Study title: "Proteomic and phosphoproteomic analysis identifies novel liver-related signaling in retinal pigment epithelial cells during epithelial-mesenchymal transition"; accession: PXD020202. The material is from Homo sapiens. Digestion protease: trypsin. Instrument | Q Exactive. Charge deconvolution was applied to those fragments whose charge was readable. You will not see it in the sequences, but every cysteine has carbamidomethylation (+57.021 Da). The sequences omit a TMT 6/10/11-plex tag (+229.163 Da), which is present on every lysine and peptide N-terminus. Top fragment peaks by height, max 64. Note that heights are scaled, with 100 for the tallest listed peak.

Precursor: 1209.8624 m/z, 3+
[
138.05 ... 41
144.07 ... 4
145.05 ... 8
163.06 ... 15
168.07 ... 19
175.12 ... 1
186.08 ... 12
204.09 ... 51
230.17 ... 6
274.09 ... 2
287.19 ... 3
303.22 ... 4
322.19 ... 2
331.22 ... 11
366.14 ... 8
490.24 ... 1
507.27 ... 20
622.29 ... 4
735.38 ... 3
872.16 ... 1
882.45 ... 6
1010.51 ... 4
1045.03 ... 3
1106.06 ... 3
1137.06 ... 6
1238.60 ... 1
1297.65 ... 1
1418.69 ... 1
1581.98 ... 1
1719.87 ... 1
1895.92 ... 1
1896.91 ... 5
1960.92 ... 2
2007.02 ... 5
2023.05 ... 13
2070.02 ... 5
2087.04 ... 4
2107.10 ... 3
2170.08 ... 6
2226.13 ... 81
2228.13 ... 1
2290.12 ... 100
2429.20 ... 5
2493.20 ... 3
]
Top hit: TPM(+15.99)TN(+1540.53)SSIQFLDNAFR
Chance of being right: 90%
Molecular formula: C146[13C]4H240N25[15N]O74S
Calculated monoisotopic mass: 3626.5641 Da
Error: +0.3 ppm
Share of listed intensity explained: 64%
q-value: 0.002
From protein: N-acetylglucosamine-6-sulfatase (GNS, P15586)
Position in protein: 275-290
Species: Homo sapiens
Measured neutral mass: 3626.565 Da
Residues the ladder does not order: P2-N5, S6-I8, N13-A14
Annotated peaks:
- y1, 175.12
- y2, 322.19
- y4, 507.27
- y5, 622.29
- y6, 735.38
- y7, 882.45
- y8, 1010.51
- y11, 1297.65
- b1, 331.22
- y4-NH3, 490.24
- b15-NH3, 1895.92
- a1, 303.22
- ox HexNAc fragment, 138.05
- ox HexNAc fragment, 144.07
- ox HexNAc-2H2O, 168.07
- ox HexNAc-H2O, 186.08
- ox HexNAc, 204.09
- ox HexHexNAc, 366.14
- Y0, 2087.04
- Y1, 2290.12
- Y2, 2493.20
- whole tag, 230.17